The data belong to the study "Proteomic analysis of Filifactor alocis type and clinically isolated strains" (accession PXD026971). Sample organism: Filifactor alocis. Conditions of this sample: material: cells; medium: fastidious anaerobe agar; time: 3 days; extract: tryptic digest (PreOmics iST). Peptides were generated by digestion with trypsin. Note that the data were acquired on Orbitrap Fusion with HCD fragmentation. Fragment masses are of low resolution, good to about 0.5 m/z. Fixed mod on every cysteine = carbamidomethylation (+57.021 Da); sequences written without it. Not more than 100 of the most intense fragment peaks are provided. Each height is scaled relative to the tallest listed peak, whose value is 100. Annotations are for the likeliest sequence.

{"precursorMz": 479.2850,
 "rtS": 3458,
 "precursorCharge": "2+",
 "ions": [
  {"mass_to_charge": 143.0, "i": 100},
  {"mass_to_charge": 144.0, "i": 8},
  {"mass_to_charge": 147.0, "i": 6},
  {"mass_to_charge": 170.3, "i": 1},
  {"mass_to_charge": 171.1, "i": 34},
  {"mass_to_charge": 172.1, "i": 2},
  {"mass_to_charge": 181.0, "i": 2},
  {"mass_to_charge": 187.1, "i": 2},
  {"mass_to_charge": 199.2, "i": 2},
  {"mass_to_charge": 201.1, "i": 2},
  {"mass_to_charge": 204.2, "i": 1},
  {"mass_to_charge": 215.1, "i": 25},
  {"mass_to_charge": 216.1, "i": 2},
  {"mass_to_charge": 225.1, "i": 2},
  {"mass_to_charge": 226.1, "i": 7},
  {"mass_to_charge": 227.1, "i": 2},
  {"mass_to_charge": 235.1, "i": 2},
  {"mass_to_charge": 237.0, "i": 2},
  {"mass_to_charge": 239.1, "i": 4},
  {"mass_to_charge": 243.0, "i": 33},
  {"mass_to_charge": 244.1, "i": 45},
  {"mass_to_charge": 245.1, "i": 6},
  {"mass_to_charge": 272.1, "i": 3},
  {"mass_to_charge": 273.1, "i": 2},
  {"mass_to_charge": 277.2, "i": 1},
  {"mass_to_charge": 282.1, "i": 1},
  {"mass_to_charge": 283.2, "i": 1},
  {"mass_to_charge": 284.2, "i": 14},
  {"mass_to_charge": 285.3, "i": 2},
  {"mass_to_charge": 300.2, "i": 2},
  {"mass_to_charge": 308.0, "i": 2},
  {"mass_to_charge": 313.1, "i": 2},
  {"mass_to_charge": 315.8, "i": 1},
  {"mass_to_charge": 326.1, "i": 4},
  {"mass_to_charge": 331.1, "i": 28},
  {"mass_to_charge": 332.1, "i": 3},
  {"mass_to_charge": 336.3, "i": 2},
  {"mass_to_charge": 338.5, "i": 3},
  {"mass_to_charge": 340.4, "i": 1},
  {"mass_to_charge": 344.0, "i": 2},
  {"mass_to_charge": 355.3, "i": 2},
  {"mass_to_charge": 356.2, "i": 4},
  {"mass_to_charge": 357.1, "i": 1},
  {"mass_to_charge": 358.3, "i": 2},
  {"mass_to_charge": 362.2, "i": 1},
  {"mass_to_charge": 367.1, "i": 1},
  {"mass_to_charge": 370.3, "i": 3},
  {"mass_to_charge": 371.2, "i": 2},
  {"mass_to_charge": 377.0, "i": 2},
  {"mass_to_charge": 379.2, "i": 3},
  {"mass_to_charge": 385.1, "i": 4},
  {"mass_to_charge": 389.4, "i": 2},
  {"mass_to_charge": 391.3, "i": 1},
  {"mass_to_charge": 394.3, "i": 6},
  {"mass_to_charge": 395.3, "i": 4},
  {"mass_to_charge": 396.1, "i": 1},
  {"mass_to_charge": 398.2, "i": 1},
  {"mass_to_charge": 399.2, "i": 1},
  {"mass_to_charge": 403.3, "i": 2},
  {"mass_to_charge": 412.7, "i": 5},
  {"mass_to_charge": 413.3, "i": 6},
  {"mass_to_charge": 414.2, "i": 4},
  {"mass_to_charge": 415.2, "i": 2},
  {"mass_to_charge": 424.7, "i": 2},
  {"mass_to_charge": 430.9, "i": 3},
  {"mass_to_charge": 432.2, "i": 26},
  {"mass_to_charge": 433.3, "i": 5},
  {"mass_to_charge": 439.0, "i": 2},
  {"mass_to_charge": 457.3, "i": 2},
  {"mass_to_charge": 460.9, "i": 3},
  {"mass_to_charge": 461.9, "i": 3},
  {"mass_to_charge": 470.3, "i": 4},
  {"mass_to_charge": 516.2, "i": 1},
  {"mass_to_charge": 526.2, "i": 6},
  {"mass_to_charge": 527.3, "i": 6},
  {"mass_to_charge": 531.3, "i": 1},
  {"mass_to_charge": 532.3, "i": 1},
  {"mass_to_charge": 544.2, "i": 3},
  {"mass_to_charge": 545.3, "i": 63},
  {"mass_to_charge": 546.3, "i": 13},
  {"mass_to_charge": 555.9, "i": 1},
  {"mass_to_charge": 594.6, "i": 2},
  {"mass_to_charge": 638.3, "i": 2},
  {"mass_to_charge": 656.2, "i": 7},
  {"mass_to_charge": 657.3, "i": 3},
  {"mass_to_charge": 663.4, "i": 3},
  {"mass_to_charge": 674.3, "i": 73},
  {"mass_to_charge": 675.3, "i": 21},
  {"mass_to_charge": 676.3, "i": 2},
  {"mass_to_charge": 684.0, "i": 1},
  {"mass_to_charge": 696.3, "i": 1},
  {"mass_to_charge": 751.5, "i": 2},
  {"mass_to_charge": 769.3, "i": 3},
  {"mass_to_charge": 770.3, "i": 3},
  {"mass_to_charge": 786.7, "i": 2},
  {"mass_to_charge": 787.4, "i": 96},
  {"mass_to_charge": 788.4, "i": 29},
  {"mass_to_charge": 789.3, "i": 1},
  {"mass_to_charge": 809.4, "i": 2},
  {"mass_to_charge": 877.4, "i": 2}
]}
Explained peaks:
y1 +K 147.0
y2 +P 244.1
y3 +S 331.1
y4 +T 432.2
y5 +I 545.3
y6 +E 674.3
y7 +L 787.4
b2 +GI 171.1
b3 +L 284.2
b4 +E 413.3
b5 +I 526.2
y2-18 226.1
y5-18 527.3
y7-18 769.3
a2 143.0
p-18^2+ 470.3
y4 isotope 433.3
y5 isotope 546.3
y6 isotope 675.3
y7 isotope 788.4
Potential peptides:
1. GILEITSPK [99%]
Modifications: none | Monoisotopic mass: 956.5542 Da | Precursor mass error: +1.3 ppm | Backbone bonds with an ion: 7 of 8 | Species: Filifactor alocis | Measured neutral mass: 956.555 Da | Residues whose order the peaks leave open: G1-I2